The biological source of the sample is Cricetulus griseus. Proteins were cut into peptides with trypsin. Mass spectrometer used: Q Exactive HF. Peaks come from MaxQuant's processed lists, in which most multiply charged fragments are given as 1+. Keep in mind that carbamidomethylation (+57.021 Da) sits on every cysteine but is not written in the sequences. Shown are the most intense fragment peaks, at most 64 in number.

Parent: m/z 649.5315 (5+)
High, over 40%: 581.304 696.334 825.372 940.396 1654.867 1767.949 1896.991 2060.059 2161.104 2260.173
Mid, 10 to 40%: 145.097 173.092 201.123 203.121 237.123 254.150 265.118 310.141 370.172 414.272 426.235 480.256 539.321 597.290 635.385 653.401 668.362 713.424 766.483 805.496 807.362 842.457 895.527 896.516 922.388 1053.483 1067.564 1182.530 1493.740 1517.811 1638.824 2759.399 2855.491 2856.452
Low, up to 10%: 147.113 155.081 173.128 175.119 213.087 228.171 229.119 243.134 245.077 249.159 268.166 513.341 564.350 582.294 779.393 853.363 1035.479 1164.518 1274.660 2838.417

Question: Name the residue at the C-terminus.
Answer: Lysine, K.

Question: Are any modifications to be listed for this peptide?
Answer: No, none.

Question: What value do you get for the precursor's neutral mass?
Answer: (m/z − 1.00728) × 5 = 3242.621 Da.

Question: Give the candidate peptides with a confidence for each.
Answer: ATGGTPPDSSLVTYELHSRPEQDKFLQAAK, probability 0.99

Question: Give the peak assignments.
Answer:
m/z 147.11: y1
m/z 145.10: y3++
m/z 805.50: y7
m/z 1517.81: y13
m/z 1654.87: y14
m/z 1767.95: y15
m/z 1896.99: y16
m/z 2060.06: y17
m/z 2161.10: y18
m/z 2260.17: y19
m/z 2759.40: y24
m/z 2856.45: y25
m/z 173.09: b2
m/z 582.29: b7
m/z 201.12: y2-NH3
m/z 155.08: b2-H2O
m/z 370.17: b5-H2O
m/z 853.36: b10-H2O
m/z 213.09: int. PD
m/z 237.12: int. TY-CO
m/z 243.13: int. EL
m/z 265.12: int. TY
m/z 310.14: int. PPD
m/z 597.29: int. PPDSSL

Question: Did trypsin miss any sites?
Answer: The peptide has 1, after K24.